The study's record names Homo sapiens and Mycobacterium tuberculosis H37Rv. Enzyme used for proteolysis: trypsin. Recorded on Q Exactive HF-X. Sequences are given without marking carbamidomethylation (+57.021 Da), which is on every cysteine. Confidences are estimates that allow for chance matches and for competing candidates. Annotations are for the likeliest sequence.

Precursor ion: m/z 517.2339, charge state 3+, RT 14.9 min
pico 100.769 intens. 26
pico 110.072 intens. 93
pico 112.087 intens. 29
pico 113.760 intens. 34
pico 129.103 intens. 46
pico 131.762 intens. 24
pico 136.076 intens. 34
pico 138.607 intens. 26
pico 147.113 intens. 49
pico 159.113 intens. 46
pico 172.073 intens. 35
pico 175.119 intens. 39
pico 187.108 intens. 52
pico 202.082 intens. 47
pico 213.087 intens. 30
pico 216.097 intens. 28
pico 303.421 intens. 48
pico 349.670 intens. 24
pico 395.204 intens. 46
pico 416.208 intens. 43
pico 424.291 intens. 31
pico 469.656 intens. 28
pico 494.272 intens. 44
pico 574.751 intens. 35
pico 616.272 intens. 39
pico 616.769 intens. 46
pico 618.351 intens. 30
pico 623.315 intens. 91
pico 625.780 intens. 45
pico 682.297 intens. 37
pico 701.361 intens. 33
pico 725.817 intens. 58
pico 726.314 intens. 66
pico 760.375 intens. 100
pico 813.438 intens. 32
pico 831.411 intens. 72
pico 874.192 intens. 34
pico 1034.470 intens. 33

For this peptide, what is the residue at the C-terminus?
R, arginine.

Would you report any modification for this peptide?
No, nothing to report.

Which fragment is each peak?
175.12 y1 | 395.20 y3 | 494.27 y4 | 623.32 y5 | 760.38 y6 | 831.41 y7 | 416.21 y7(2+) | 574.75 y10(2+) | 682.30 y12(2+) | 725.82 y13(2+) | 187.11 b2 | 616.27 y11-H2O(2+) | 616.77 y11-NH3(2+) | 159.11 a2 | 202.08 int(SN) | 216.10 int(NT) | 110.07 Imm-H | 112.09 Imm-R-NH3 | 136.08 Imm-Y | 726.31 y13(2+) isotope

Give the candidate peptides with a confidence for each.
VSNTDSDAHEVGYR
Confidence: 0.99
Other possibilities: -

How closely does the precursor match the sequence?
Referenced to the computed m/z of 517.2341, the error is -0.4 ppm.

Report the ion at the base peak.
You are looking at y6 at m/z 760.375, which corresponds to the last 6 residues (HEVGYR), charge 1+.